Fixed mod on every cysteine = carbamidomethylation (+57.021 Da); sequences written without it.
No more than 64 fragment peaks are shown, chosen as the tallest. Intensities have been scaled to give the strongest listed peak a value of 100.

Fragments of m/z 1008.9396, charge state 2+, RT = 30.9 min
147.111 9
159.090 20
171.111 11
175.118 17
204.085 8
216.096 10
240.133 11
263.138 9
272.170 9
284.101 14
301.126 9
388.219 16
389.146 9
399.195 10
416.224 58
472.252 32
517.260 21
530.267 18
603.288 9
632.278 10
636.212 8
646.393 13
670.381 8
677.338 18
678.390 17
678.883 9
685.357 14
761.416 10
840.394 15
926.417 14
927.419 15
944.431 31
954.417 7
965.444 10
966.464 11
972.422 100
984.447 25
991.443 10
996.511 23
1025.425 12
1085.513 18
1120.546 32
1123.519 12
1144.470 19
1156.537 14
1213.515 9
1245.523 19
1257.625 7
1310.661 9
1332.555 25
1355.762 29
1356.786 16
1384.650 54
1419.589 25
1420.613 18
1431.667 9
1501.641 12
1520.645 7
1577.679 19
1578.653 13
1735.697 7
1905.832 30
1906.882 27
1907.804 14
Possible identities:
- WNNTGCQALPS(fo)QDEGPSK 85%
Modified residues: formylation on S11; Elemental formula: C83H125N25O32S; Monoisotopic mass: 2015.8643 Da; Precursor error: +0.2 ppm; Matched intensity: 22%; Backbone bonds with an ion: 9 of 17; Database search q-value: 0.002; Source protein: Polymeric immunoglobulin receptor (PIGR, P01833); Protein positions: 498-515; Species: Homo sapiens; Neutral mass: 2015.865 Da; Order taken from the database: W1-N2, N3-T4, G5-Q7, P10-Q12, G15-S17
Annotated peaks: 147.111 = y1, 159.090 = immonium W, 284.101 = b2-17, 301.126 = b2, 388.219 = y4, 517.260 = y5, 632.278 = y6, 954.417 = y9-18, 972.422 = y9, 1085.513 = y10, 1156.537 = y11, 1501.641 = y14

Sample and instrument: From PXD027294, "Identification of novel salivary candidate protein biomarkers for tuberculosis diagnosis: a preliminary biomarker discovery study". Taxon: Homo sapiens. Digestion was done with trypsin. Fragmentation: HCD; instrument: Q Exactive.